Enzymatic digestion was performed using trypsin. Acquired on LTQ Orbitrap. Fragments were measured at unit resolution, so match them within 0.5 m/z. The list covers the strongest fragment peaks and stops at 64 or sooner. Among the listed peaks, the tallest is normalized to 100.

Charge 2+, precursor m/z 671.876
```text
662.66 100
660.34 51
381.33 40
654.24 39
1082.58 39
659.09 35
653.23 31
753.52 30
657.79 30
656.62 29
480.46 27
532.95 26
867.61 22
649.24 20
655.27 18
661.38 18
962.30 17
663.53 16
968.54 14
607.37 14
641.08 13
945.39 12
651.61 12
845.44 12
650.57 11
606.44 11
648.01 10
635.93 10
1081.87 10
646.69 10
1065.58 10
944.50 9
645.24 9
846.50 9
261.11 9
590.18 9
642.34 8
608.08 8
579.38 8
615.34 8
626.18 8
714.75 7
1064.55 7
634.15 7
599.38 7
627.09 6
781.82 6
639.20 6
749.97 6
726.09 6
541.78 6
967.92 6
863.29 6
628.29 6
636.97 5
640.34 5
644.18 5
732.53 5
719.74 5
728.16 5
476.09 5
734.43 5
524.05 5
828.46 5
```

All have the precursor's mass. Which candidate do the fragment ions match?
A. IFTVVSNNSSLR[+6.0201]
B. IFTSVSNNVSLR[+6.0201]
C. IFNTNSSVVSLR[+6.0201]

Option C, IFNTNSSVVSLR[+6.0201]. Matched b and y ions per candidate: 6 for A, 8 for B and 14 for C.

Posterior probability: 0.99
What each peak is: p-H2O++ (662.66); b6-NH3 (660.34); y3 (381.33); y10 (1082.58); y7 (753.52); y4 (480.46); y8 (867.61); b6-NH3 isotope (661.38); y9 (968.54); b9-NH3 (945.39); b8-H2O (845.44); y10-NH3 (1065.58); b9-H2O (944.50); b2 (261.11); b5 (590.18); y5 (579.38); y11++ (615.34); y10-H2O (1064.55); y10++ (541.78); b8 (863.29)